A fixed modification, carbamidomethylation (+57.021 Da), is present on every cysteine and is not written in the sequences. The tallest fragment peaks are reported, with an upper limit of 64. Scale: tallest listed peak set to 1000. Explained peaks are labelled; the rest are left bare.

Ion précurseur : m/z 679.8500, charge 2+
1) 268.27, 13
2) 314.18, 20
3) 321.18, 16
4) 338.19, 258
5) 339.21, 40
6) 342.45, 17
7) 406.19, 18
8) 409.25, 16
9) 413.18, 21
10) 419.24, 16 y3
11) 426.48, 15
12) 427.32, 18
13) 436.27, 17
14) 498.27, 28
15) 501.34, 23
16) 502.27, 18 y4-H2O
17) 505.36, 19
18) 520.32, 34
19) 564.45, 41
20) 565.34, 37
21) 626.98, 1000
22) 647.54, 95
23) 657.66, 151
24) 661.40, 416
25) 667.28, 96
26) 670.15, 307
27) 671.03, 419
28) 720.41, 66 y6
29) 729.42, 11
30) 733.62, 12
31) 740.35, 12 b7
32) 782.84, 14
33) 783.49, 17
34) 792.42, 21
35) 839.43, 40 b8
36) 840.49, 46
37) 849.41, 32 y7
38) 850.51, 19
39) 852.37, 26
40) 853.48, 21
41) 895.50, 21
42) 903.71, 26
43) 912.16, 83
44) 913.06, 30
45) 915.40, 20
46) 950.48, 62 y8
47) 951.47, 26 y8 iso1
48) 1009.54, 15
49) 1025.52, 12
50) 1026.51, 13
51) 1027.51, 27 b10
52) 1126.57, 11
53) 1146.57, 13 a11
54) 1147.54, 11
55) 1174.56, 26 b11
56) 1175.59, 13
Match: GANR[Label:13C(6)15N(4)]TETVTSFR[Label:13C(6)15N(4)] 90%
PTMs: a heavy SILAC label on R4 and a heavy SILAC label on R12; Elemental formula: C43[13C]12H91N11[15N]8O20; Error: +0.1 ppm; Share of listed intensity explained: 9%; Cleavages seen: 8 of 11; Taxon: Homo sapiens; Order not shown by the fragments: G1-R4

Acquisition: The sample was sourced from Homo sapiens. Recorded for this sample: strain: 293T; material: cell lysate; extract: streptavidin affinity purification. Proteins were proteolysed with trypsin. Instrument of acquisition: LTQ Orbitrap Velos. The software merged each recognised isotope cluster into one peak at charge 1.